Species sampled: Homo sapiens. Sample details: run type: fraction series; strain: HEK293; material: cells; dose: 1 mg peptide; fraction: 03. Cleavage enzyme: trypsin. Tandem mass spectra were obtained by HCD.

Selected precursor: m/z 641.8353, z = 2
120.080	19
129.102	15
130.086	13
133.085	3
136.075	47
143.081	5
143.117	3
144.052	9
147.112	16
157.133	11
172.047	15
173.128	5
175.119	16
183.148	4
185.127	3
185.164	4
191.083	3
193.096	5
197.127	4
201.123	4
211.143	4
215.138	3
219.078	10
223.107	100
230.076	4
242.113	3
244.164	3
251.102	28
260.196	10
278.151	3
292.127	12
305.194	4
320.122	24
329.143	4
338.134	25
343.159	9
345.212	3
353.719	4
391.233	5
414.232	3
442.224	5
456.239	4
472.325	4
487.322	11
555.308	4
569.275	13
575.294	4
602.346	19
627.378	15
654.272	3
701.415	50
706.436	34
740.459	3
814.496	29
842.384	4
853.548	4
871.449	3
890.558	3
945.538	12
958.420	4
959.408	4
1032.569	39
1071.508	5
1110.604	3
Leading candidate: SYSMIVN[Deamidated]NLLK 98%
Modifications: deamidation on N7
Chemical formula: C57H95N13O18S
Calculated mass: 1281.6639 Da
Precursor error: -6.1 ppm
Intensity explained: 63%
Bonds covered: 8 of 10
Species: Homo sapiens
Neutral mass: 1281.656 Da
Fragment annotation:
- 129.102: y1-H2O
- 130.086: y1-NH3
- 136.075: imm(Y)
- 147.112: y1
- 191.083: internal SM-CO
- 219.078: internal SM
- 223.107: a2
- 230.076: internal N[Deamidated]N
- 251.102: b2
- 260.196: y2
- 320.122: b3-H2O
- 329.143: internal VN[Deamidated]N
- 338.134: b3
- 343.159: internal N[Deamidated]NL
- 442.224: internal IVN[Deamidated]N
- 487.322: y4
- 602.346: y5
- 701.415: y6
- 814.496: y7
- 945.538: y8
- 1032.569: y9